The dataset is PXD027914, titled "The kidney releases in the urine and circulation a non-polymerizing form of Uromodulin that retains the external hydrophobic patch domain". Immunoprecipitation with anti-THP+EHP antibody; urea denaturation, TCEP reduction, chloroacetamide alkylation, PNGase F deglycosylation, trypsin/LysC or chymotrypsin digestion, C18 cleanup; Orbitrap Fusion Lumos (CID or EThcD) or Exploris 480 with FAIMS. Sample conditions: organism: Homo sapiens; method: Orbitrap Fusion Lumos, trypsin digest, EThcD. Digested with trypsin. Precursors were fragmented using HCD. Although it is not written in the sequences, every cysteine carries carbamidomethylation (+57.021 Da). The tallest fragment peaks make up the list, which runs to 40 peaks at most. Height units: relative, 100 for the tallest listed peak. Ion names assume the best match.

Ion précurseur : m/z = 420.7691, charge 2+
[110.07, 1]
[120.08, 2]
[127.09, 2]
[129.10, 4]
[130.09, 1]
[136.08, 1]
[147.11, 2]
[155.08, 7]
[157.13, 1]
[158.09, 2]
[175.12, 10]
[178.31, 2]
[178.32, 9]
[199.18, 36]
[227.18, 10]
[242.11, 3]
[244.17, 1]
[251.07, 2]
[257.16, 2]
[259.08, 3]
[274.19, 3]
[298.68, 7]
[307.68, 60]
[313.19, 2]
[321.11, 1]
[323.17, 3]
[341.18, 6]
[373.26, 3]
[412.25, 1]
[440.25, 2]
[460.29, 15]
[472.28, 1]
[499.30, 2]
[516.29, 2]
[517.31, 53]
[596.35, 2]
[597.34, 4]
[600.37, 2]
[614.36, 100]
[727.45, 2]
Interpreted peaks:
- y1+, 175.12
- y2+, 274.19
- y3+, 373.26
- y4+, 460.29
- y5+, 517.31
- y6+, 614.36
- y6++, 307.68
- y7+, 727.45
- b2+, 227.18
- y1-NH3+, 158.09
- y2-NH3+, 257.16
- y5-H2O+, 499.30
- y6-H2O+, 596.35
- y6-NH3+, 597.34
- y6-H2O++, 298.68
- a2+, 199.18
- p-NH3++, 412.25
- int(PG-CO), 127.09
- int(PG), 155.08
- int(PGS), 242.11
- int(PGSV), 341.18
- int(PGSVV), 440.25
What it could be:
  ILPGSVVR - 0.98
PTMs: none; Mass error: +0.9 ppm; Explained intensity: 89%; Bond coverage: 7 of 7; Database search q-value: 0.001; Observed mass: 839.524 Da